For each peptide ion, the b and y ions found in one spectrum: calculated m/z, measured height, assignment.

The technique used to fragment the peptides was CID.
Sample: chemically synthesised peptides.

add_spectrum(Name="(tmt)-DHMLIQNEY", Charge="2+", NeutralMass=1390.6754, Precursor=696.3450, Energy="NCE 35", mass=np.array([605.808, 839.465, 541.287, 967.523, 726.381, 484.265, 553.225, 613.297, 666.309, 425.167, 363.694, 482.256, 420.236, 1081.566, 345.197, 779.393, 910.434]), RelativeIntensity=np.array([100, 31, 20, 16, 15, 11, 7, 6, 5, 4, 3, 3, 2, 2, 1, 1, 1]), ann=["b8++", "b5", "b7++", "b6", "b4", "b6++", "y4", "b3", "y5", "y3", "b4++", "b2", "b5++", "b7", "b1", "y6", "y7"])

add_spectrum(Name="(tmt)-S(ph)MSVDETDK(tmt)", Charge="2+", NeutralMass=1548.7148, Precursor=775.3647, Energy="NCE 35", mass=np.array([376.276, 721.393, 829.336, 836.420, 1174.454, 592.350, 1153.561, 1022.520, 935.488, 397.169, 958.379, 491.303, 714.310, 528.209, 615.241, 1059.427]), RelativeIntensity=np.array([100, 99, 58, 42, 41, 31, 26, 24, 18, 14, 12, 11, 7, 3, 3, 3]), ann=["y1", "y4", "b5", "y5", "b8", "y3", "y8", "y7", "y6", "b1", "b6", "y2", "b4", "b2", "b3", "b7"])

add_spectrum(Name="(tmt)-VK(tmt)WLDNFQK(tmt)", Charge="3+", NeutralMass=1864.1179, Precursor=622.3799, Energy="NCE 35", mass=np.array([550.847, 765.446, 493.334, 681.403, 768.951, 436.792, 504.334, 607.869, 745.432, 376.276, 880.473, 651.403, 343.752, 329.239, 1100.687, 985.660, 993.557, 686.497, 872.576, 1179.636]), RelativeIntensity=np.array([100, 49, 21, 17, 15, 14, 14, 14, 13, 10, 10, 9, 6, 5, 3, 2, 2, 1, 1, 1]), ann=["b5++", "y4", "b4++", "b7++", "y8++", "b3++", "y2", "b6++", "b8++", "y1", "y5", "y3", "b2++", "b1", "b5", "b4", "y6", "b2", "b3", "y7"])

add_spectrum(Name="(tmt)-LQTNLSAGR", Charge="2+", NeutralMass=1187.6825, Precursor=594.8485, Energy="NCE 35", mass=np.array([846.443, 572.361, 799.488, 686.403, 471.313, 343.254, 718.384, 886.520, 1014.578, 957.557, 503.294, 617.337, 175.119, 390.210, 232.140, 303.178]), RelativeIntensity=np.array([100, 96, 68, 64, 50, 46, 46, 39, 39, 32, 25, 21, 14, 14, 7, 4]), ann=["y8", "b3", "b5", "b4", "b2", "b1", "y7", "b6", "b8", "b7", "y5", "y6", "y1", "y4", "y2", "y3"])

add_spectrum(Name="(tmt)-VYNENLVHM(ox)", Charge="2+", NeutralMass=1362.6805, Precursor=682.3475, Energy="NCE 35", mass=np.array([599.825, 1061.583, 303.112, 962.514, 849.430, 735.387, 402.181, 629.308, 1035.456, 329.239, 1198.642]), RelativeIntensity=np.array([100, 98, 29, 25, 10, 6, 4, 4, 4, 2, 2]), ann=["b8++", "b7", "y2", "b6", "b5", "b4", "y3", "y5", "y8", "b1", "b8"])